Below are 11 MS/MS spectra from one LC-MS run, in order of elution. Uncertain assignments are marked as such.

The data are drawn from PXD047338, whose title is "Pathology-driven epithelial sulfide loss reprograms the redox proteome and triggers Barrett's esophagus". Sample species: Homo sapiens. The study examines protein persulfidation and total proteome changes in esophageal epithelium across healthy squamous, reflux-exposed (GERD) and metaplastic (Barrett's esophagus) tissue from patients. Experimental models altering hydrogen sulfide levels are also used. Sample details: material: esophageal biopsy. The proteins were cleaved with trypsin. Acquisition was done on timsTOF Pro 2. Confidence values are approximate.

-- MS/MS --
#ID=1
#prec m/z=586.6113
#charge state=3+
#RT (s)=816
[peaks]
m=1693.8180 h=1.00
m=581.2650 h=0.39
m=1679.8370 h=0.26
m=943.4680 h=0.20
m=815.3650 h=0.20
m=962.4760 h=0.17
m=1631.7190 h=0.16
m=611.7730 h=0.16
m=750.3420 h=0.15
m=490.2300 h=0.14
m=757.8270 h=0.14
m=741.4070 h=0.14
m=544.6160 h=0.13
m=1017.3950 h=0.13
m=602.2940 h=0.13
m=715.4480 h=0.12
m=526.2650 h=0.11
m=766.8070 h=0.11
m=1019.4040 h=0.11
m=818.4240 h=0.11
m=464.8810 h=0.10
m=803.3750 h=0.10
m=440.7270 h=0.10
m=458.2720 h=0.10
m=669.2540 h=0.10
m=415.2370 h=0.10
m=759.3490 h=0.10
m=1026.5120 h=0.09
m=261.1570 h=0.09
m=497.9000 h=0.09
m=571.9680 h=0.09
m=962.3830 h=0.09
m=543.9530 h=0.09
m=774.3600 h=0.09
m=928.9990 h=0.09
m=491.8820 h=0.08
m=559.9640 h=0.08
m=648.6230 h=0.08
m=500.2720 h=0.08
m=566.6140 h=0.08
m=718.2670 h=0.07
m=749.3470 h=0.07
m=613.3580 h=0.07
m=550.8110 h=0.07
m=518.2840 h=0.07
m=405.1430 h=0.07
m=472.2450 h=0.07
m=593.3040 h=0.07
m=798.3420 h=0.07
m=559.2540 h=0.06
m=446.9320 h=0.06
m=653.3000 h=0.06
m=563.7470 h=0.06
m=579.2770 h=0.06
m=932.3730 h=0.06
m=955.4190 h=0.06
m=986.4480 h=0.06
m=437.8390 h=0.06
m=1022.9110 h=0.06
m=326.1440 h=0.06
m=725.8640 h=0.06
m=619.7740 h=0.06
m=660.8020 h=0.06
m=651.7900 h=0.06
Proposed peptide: KNKEQLSDMM(diox)M(ox)INK - 0.15 / KNKEQLSDM(diox)MM(ox)INK - 0.10 / KNKEQLSDM(diox)M(ox)MINK - 0.10
Matched peaks (first sequence): 261.1570 -> y2; 472.2450 -> b8++; 749.3470 -> b12++; 815.3650 -> y13++; 943.4680 -> b8; 1017.3950 -> y8

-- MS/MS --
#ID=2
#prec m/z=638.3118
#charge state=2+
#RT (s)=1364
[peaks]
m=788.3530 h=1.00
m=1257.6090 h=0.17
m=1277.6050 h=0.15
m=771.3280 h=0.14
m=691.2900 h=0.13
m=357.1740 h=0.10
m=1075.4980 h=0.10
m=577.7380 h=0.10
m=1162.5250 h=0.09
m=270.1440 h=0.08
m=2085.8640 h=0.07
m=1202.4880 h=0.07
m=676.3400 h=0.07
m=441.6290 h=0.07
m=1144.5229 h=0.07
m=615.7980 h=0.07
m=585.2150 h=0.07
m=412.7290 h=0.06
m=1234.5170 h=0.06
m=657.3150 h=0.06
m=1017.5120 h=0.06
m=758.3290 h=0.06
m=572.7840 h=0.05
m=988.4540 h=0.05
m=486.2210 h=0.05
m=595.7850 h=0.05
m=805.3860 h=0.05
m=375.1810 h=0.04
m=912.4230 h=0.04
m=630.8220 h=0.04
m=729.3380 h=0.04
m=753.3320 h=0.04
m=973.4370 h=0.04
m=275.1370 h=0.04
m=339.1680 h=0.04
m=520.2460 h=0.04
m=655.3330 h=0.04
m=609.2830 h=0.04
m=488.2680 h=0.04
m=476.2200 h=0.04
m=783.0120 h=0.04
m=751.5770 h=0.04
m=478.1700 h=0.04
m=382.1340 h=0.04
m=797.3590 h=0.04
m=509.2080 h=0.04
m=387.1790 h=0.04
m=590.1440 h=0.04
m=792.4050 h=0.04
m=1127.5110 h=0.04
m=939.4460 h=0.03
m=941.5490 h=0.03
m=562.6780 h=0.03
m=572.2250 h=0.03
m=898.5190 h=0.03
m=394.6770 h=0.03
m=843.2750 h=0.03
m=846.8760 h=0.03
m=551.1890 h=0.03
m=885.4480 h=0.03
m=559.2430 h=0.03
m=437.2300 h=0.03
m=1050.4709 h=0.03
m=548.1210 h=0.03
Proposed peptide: ISSSLPSGNNN(deam)GK - 0.80 / ISSSLPSGN(deam)NNGK - 0.10 / ISSSLPSGNN(deam)NGK - 0.10
Matched peaks (first sequence): 270.1440 -> b3-H2O; 357.1740 -> b4-H2O; 375.1810 -> b4; 394.6770 -> y8++; 486.2210 -> y10-NH3++; 488.2680 -> b5; 691.2900 -> y7; 771.3280 -> y8-NH3; 788.3530 -> y8; 939.4460 -> b10-H2O; 988.4540 -> y10; 1075.4980 -> y11; 1144.5229 -> y12-H2O; 1162.5250 -> y12

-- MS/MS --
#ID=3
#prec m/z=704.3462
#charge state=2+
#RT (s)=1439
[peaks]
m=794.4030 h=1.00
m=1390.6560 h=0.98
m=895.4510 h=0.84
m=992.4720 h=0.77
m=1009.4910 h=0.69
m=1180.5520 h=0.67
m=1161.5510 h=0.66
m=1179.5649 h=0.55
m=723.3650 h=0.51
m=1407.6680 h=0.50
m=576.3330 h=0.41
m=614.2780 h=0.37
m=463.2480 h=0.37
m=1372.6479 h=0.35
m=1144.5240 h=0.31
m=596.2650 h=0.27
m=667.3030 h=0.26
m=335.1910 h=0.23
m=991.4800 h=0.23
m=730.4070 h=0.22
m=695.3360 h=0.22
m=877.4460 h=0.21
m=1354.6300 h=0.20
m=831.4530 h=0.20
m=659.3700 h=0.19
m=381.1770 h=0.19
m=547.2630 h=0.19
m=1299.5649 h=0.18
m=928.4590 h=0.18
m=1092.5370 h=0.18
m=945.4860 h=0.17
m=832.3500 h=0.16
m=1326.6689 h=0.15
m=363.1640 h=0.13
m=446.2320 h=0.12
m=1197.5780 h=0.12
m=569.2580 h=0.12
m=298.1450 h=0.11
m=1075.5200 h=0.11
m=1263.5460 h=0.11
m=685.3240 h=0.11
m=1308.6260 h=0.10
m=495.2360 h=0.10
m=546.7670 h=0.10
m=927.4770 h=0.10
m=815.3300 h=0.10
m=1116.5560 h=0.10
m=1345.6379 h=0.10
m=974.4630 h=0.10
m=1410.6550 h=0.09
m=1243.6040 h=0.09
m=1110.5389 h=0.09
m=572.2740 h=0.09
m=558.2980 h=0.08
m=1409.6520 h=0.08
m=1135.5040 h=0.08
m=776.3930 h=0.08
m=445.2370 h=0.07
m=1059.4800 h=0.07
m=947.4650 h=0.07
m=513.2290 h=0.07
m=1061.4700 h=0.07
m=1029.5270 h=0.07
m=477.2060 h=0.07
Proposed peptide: (pyro)-EVSTNTAM(ox)IQTSK - 0.70
Matched peaks: 298.1450 -> b3; 335.1910 -> y3; 381.1770 -> b4-H2O; 445.2370 -> y4-H2O; 463.2480 -> y4; 513.2290 -> b5; 546.7670 -> y10-H2O++; 547.2630 -> y10-NH3++; 576.3330 -> y5; 596.2650 -> b6-H2O; 614.2780 -> b6; 659.3700 -> y6-CH4SO; 667.3030 -> b7-H2O; 685.3240 -> b7; 695.3360 -> prec-H2O++; 723.3650 -> y6; 730.4070 -> y7-CH4SO; 776.3930 -> y7-H2O; 794.4030 -> y7; 815.3300 -> b8-NH3; 831.4530 -> y8-CH4SO; 832.3500 -> b8; 877.4460 -> y8-H2O; 895.4510 -> y8; 991.4800 -> y9-H2O; 992.4720 -> y9-NH3; 1009.4910 -> y9; 1092.5370 -> y10-H2O; 1110.5389 -> y10; 1179.5649 -> y11-H2O; 1180.5520 -> y11-NH3; 1197.5780 -> y11; 1407.6680 -> prec

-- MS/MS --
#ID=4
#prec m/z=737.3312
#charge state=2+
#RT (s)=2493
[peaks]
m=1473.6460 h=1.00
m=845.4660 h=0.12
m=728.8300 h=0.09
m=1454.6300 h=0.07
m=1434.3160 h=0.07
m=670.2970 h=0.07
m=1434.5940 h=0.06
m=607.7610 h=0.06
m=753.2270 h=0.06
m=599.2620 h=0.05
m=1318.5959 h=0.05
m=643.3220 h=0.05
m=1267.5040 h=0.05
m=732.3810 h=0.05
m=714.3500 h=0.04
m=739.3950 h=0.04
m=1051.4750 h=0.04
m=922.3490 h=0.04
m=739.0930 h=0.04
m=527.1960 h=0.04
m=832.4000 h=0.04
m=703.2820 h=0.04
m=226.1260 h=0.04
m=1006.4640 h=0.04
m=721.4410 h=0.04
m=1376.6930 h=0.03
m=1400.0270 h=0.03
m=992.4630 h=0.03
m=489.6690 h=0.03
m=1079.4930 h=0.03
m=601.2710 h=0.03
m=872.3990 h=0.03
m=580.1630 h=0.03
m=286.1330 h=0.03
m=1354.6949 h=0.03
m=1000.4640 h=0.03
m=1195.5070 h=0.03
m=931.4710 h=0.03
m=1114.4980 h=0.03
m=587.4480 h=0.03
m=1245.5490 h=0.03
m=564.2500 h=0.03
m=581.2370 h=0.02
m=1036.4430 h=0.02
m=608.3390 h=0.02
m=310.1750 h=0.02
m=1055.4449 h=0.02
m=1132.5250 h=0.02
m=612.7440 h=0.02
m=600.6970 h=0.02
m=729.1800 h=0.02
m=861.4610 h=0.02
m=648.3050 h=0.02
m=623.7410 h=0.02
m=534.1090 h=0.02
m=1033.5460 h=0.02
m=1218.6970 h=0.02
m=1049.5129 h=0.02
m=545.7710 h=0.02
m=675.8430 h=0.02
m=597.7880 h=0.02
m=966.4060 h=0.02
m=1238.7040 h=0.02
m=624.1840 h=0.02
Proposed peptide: NAGNEQDLGIQYK plus an aluminium ion in place of three protons (+23.958 Da), site not determined - 0.35
Matched peaks: 310.1750 -> y2; 607.7610 -> y10-NH3++; 608.3390 -> y5; 728.8300 -> prec-NH3++; 753.2270 -> b7; 1036.4430 -> b10; 1473.6460 -> prec

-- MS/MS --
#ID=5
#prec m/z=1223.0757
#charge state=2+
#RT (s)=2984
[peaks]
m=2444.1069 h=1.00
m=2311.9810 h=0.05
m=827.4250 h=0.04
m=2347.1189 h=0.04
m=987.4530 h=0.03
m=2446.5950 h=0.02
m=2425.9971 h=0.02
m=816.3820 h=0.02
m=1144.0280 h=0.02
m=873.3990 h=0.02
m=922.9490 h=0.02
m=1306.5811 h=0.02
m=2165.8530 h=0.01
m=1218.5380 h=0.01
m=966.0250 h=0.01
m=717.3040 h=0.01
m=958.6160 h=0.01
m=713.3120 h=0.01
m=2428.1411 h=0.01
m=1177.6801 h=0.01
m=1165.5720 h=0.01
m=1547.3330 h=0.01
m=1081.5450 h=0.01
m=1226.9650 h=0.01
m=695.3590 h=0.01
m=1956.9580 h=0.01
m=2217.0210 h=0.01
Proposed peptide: ASASGSGAQVGGPISSGSSASS(ph)VTVTR - 0.15 / ASASGSGAQVGGPISSGSSAS(ph)SVTVTR - 0.15 / ASASGSGAQVGGPISSGSS(ph)ASSVTVTR - 0.10 / ASASGSGAQVGGPISSGSSASSVT(ph)VTR - 0.05
Matched peaks (first sequence): 717.3040 -> b9; 816.3820 -> b10; 873.3990 -> b11; 987.4530 -> y9; 1144.0280 -> y25++; 1218.5380 -> y12

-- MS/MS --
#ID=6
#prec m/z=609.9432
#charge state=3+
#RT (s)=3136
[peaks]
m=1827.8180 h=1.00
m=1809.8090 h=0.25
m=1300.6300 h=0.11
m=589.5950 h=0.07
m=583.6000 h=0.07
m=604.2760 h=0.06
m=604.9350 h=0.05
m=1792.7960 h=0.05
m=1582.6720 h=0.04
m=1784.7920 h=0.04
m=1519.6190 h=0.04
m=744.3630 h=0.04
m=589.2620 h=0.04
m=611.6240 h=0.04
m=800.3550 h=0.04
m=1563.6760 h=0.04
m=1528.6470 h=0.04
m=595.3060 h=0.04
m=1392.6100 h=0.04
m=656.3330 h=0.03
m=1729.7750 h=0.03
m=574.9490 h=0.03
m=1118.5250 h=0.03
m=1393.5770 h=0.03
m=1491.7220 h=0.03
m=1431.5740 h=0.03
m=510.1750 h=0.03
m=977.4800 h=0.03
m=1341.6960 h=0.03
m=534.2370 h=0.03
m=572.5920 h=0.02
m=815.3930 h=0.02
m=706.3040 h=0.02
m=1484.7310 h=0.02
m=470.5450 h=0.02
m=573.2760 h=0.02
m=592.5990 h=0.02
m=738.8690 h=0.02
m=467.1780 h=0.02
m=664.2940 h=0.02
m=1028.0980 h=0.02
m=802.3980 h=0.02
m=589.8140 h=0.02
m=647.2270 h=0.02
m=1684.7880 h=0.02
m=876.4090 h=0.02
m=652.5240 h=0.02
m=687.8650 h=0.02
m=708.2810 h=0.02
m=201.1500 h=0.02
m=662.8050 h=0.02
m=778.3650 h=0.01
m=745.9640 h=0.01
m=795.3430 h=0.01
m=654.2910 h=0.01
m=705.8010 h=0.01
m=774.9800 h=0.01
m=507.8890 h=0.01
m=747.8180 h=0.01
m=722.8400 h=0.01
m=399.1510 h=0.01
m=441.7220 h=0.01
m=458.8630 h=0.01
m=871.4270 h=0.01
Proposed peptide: DLAGEEAFRAPNTDAAR with an aluminium ion in place of three protons (+23.958 Da) (unlocalised) - 0.40
Matched peaks: 510.1750 -> b5; 595.3060 -> y11++; 604.2760 -> prec-NH3+++; 744.3630 -> y7; 747.8180 -> b14-NH3++; 800.3550 -> y15++; 815.3930 -> y8; 1300.6300 -> y12-H2O; 1528.6470 -> y14; 1582.6720 -> b15; 1827.8180 -> prec

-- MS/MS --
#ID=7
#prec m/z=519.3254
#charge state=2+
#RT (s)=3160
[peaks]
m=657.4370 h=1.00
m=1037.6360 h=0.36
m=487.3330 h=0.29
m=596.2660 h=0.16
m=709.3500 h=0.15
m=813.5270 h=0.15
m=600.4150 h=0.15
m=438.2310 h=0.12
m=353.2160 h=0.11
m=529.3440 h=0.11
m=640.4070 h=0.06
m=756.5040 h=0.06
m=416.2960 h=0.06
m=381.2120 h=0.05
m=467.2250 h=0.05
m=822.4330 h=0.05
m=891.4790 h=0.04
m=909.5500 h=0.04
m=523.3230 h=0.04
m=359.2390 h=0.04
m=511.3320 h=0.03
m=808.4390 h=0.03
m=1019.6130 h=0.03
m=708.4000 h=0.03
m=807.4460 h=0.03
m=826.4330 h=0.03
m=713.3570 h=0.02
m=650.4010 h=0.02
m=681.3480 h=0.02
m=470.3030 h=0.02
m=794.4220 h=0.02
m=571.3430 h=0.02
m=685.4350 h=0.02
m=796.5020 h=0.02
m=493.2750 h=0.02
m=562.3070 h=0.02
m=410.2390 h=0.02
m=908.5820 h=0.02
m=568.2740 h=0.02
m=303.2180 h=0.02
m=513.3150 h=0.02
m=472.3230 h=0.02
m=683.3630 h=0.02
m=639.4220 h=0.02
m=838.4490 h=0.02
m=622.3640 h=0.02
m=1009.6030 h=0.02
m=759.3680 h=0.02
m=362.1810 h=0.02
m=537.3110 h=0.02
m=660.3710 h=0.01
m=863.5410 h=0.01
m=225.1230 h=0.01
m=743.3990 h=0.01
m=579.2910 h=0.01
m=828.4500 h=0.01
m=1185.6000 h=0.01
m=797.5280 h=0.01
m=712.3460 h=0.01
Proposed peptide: (pyro)-ELGVGIALRK - 0.75
Matched peaks: 225.1230 -> b2; 303.2180 -> y2; 353.2160 -> a4; 381.2120 -> b4; 410.2390 -> a5; 416.2960 -> y3; 438.2310 -> b5; 470.3030 -> y4-NH3; 487.3330 -> y4; 600.4150 -> y5; 640.4070 -> y6-NH3; 657.4370 -> y6; 756.5040 -> y7; 796.5020 -> y8-NH3; 813.5270 -> y8; 1037.6360 -> prec

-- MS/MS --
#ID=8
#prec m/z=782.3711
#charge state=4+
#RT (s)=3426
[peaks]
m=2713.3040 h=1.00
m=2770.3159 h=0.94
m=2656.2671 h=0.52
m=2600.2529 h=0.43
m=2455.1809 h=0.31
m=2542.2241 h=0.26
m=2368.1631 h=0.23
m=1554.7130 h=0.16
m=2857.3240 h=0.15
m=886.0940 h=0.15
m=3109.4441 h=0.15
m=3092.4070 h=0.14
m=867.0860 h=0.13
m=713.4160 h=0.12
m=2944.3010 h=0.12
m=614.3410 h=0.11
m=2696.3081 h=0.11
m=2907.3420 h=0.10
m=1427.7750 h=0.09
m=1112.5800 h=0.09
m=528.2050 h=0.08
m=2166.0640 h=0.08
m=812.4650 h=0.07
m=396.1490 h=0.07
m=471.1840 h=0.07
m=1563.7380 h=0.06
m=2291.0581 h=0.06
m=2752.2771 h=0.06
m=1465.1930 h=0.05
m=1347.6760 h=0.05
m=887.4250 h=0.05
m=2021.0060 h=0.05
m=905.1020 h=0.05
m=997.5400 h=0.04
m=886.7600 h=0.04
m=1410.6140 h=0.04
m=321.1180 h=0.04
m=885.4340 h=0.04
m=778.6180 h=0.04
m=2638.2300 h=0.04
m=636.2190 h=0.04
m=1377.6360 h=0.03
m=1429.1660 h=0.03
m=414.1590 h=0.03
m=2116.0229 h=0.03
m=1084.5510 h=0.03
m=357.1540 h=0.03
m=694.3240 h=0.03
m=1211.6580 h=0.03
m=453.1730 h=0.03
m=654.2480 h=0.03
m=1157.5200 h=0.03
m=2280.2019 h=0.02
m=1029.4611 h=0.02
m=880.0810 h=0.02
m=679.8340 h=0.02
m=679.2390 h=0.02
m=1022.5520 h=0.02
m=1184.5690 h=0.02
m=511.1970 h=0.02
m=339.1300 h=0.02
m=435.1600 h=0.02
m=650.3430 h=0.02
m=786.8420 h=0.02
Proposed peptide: (pyro)-EASSGGGGSSSNFHINVEESVDGQVVSSHKR - 0.70
Matched peaks: 339.1300 -> b4-H2O; 396.1490 -> b5-H2O; 414.1590 -> b5; 453.1730 -> b6-H2O; 471.1840 -> b6; 528.2050 -> b7; 614.3410 -> y5; 654.2480 -> b9-H2O; 713.4160 -> y6; 812.4650 -> y7; 867.0860 -> y24+++; 885.4340 -> y16++; 886.0940 -> y25+++; 905.1020 -> y26+++; 997.5400 -> y9; 1112.5800 -> y10; 1184.5690 -> y21++; 1211.6580 -> y11; 1429.1660 -> y28++; 2368.1631 -> y21; 2455.1809 -> y22; 2542.2241 -> y23; 2638.2300 -> y25-H2O; 2656.2671 -> y25; 2696.3081 -> y26-NH3; 2713.3040 -> y26; 2752.2771 -> y27-H2O; 2770.3159 -> y27; 2857.3240 -> y28

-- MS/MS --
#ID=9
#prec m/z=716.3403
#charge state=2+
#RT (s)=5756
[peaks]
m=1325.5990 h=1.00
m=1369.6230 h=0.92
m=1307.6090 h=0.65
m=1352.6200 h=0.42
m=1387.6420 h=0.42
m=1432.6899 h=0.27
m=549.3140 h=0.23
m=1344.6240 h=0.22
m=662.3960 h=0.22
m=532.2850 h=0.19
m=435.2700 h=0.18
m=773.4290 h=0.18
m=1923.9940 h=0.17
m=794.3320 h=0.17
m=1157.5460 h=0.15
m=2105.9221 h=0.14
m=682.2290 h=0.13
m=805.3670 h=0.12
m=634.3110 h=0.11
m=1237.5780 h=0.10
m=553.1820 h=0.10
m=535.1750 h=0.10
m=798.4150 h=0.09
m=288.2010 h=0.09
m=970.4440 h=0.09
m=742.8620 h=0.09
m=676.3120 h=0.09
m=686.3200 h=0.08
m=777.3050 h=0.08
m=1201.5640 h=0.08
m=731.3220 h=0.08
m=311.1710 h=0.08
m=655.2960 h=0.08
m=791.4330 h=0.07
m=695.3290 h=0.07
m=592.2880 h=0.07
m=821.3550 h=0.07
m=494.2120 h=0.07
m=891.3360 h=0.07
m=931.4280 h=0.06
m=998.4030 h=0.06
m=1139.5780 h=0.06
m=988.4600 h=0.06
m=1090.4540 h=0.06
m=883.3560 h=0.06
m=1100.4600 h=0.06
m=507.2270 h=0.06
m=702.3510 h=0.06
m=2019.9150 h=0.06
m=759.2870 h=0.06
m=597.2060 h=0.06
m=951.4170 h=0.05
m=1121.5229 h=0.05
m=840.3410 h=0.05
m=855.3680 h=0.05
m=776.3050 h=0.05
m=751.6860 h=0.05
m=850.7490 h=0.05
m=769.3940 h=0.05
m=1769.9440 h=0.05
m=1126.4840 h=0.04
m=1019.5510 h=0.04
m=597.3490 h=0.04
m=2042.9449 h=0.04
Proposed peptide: ADTLTDEINFLR with an aluminium ion in place of three protons (+23.958 Da) (unlocalised) - 0.40
Matched peaks: 288.2010 -> y2; 435.2700 -> y3; 507.2270 -> y8-H2O++; 532.2850 -> y4-NH3; 549.3140 -> y4; 662.3960 -> y5; 773.4290 -> y6-H2O; 791.4330 -> y6; 855.3680 -> a8; 883.3560 -> b8

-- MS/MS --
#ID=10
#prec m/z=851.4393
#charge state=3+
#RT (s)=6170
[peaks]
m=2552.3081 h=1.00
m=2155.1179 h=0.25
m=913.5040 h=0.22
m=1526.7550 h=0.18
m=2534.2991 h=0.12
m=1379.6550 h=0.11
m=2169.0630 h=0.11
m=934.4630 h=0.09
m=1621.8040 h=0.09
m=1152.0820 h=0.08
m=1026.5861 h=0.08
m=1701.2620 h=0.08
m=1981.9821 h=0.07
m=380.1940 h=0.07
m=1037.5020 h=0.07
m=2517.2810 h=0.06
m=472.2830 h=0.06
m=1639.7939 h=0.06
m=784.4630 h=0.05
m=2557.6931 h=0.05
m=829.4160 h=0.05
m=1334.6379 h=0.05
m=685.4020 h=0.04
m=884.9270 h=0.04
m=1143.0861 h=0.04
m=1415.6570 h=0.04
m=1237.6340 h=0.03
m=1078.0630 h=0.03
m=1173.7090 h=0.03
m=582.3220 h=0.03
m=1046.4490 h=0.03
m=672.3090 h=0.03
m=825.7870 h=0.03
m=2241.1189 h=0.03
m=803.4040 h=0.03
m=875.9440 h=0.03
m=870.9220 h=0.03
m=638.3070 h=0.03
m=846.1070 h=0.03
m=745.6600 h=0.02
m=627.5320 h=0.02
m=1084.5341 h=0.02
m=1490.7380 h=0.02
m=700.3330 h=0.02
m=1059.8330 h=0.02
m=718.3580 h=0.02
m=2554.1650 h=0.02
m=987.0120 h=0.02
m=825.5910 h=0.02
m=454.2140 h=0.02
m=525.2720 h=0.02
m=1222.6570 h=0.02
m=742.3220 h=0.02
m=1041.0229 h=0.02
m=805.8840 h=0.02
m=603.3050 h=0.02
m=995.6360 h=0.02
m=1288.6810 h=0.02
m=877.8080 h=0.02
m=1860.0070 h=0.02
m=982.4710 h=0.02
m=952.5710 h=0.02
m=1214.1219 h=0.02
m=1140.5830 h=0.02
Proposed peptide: LHEW(ox)TKPENLDFIEVNVSLPR - 0.65 / LHEWTKP(ox)ENLDFIEVNVSLPR - 0.05
Matched peaks (first sequence): 380.1940 -> b3; 472.2830 -> y4; 685.4020 -> y6; 784.4630 -> y7; 884.9270 -> b14++; 913.5040 -> y8; 934.4630 -> b15++; 982.4710 -> b16-H2O++; 1026.5861 -> y9; 1037.5020 -> b8; 1041.0229 -> b17++; 1078.0630 -> y18-H2O++; 1084.5341 -> b18++; 1143.0861 -> y19-NH3++; 1288.6810 -> y11; 1379.6550 -> b11; 1526.7550 -> b12; 1621.8040 -> b13-H2O; 1639.7939 -> b13; 1981.9821 -> b16; 2155.1179 -> y18-H2O; 2552.3081 -> prec

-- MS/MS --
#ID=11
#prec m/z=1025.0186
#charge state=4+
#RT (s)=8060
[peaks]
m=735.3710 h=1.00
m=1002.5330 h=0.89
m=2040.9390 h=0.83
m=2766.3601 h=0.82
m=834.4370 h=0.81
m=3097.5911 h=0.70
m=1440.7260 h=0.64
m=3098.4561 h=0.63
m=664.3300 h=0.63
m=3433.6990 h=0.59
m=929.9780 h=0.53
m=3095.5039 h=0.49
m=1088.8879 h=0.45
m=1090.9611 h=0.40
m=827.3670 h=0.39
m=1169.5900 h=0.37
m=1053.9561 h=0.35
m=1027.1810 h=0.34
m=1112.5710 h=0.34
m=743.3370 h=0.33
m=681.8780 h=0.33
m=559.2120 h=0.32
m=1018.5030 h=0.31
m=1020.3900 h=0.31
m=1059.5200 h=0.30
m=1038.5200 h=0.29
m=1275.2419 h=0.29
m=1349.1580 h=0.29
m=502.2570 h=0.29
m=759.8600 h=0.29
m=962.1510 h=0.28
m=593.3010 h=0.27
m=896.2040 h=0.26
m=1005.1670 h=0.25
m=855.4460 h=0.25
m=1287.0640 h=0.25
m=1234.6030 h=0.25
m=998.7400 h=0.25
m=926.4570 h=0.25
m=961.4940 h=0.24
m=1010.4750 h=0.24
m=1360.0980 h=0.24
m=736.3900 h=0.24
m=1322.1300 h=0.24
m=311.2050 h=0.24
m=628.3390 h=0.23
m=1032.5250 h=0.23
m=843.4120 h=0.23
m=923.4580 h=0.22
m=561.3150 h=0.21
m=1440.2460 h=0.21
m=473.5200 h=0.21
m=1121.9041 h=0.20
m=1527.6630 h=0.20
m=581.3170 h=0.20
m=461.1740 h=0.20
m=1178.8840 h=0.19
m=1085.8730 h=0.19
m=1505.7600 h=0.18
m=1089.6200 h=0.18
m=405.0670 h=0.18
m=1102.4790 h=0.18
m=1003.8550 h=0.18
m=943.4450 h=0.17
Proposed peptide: LPEEW(kyn)SQWLGGSSWPGYVRPLPPAAIESPAVAAPAYSR - 0.10 / LPEEWSQW(kyn)LGGSSWPGYVRPLPPAAIESPAVAAPAYSR - 0.10 / LPEEWSQWLGGSSW(kyn)PGYVRPLPPAAIESPAVAAPAYSR - 0.10
Matched peaks (first sequence): 593.3010 -> y5; 664.3300 -> y6; 735.3710 -> y7; 834.4370 -> y8; 1002.5330 -> y10; 1440.2460 -> b26++; 2766.3601 -> b25; 3095.5039 -> b28; 3433.6990 -> b32